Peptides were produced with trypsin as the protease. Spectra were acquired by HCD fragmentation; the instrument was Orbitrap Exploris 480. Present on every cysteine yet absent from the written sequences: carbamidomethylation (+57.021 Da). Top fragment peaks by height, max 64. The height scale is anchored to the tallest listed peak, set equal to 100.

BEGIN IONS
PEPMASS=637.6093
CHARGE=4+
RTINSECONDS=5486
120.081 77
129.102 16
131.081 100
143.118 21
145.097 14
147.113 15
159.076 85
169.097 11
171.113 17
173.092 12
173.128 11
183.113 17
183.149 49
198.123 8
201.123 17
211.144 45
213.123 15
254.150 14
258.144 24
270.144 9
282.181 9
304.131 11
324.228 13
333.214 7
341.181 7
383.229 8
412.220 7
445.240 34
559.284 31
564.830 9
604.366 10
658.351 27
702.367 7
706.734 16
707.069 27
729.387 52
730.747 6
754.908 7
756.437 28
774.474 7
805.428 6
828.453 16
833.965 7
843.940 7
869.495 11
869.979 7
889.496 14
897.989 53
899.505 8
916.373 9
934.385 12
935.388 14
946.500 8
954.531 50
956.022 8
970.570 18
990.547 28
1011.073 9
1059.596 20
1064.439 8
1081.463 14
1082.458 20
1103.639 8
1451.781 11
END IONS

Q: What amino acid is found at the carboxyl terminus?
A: That is lysine (K).

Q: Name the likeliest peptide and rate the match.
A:
1. SAVTAPIIGASKPNHLTDAVASLSVK [0.99]

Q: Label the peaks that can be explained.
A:
147.11,y1
333.21,y3
604.37,y6
774.47,y8
889.50,y9
990.55,y10
1103.64,y11
1451.78,y14
833.97,y16++
897.99,y18++
954.53,y19++
1011.07,y20++
1059.60,y21++
706.73,y21+++
159.08,b2
258.14,b3
129.10,y1-H2O
341.18,b4-H2O
412.22,b5-H2O
131.08,a2
270.14,internal TAP
282.18,internal API
324.23,internal PII
383.23,internal TAPI
707.07,y21+++ iso1
Probably co-isolated: IGDGDQFGSGFVAVNPNSK (3+, m/z 636.97): b2 171.11, y4 445.24, y5 559.28, y6 658.35, y7 729.39, y8 828.45, b10 934.39, b11 1081.46